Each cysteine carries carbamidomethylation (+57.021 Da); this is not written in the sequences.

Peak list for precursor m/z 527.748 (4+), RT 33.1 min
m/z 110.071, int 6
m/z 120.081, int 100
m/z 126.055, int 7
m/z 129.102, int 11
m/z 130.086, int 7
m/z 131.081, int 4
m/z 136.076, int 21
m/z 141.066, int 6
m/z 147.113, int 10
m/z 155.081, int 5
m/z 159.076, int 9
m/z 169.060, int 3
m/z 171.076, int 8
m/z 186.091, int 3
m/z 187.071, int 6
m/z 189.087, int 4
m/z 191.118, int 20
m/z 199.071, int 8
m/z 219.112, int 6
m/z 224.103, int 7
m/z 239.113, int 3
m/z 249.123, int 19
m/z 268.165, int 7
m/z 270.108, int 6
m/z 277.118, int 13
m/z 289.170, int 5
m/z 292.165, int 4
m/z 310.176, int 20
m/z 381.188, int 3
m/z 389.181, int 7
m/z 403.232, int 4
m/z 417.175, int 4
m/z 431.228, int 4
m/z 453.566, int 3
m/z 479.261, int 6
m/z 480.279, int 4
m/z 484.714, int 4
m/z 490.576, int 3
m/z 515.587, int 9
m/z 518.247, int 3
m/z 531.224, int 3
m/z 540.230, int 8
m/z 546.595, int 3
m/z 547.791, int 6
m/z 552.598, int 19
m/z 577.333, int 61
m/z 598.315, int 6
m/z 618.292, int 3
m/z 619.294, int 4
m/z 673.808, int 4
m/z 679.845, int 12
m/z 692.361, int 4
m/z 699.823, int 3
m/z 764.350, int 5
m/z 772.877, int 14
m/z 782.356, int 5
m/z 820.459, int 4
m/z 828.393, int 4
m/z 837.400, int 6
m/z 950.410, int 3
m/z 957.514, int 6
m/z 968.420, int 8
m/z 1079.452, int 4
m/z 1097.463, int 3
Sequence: ESAFEGEYTHHKDPGIYK (99%)
Theoretical neutral mass: 2106.9647 Da; Intensity explained: 80%; Cleavages seen: 12 of 17; Protein's organism: Homo sapiens
What each peak is: 110.071 immonium H | 120.081 immonium F | 129.102 y_1-18 | 130.086 y_1-17 | 131.081 internal SA-28 | 136.076 immonium Y | 141.066 internal SA-18 | 147.113 y_1 | 155.081 internal PG | 159.076 internal SA | 169.060 internal EG-18 | 187.071 internal EG | 189.087 a_2 | 191.118 internal AF-28 | 199.071 b_2-18 | 219.112 internal AF | 239.113 internal TH | 249.123 internal FE-28 | 268.165 internal PGI | 270.108 b_3-18 | 277.118 internal FE | 289.170 y_5(2+) | 292.165 y_2-18 | 310.176 y_2 | 381.188 internal HKD | 417.175 b_4-18 | 431.228 internal PGIY | 453.566 y_11(3+) | 479.261 y_8(2+) | 480.279 y_4 | 515.587 y_13(3+) | 518.247 internal HHKD | 547.791 y_9(2+) | 577.333 y_5 | 598.315 y_10(2+) | 679.845 y_11(2+) | 692.361 y_6 | 772.877 y_13(2+) | 820.459 y_7 | 828.393 y_14-18(2+) | 837.400 y_14(2+) | 957.514 y_8

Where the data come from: Sampled organism(s): Homo sapiens. The data were collected using HCD fragmentation.